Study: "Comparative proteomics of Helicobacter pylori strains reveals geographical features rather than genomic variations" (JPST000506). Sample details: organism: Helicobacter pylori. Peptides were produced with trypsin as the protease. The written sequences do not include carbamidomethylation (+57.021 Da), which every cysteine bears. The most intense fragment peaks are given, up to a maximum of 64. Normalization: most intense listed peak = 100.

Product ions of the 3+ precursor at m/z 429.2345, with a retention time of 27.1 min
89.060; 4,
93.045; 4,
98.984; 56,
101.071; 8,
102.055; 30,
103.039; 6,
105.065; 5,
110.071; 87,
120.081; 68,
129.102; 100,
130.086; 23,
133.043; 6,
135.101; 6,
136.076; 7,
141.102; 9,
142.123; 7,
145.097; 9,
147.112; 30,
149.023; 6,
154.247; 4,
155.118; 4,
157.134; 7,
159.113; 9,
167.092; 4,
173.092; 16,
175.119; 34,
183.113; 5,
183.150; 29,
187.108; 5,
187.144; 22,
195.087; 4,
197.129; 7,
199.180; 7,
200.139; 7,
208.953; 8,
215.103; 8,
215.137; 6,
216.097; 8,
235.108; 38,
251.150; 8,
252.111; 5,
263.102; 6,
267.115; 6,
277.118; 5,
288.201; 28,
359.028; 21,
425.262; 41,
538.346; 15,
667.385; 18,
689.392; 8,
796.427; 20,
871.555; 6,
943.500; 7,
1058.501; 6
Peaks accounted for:
- 175.119: y1
- 288.201: y2
- 425.262: y3
- 538.346: y4
- 667.385: y5
- 796.427: y6
- 943.500: y7
- 102.055: imm(E)
- 110.071: imm(H)
- 120.081: imm(F)
Candidate: KVDFEELHLR
Posterior probability: 0.99
Molecular formula: C58H92N16O17 | Mass error: -0.7 ppm | Bonds covered: 7 of 9 | Precursor neutral mass: 1284.682 Da | Order taken from the database: K1-D3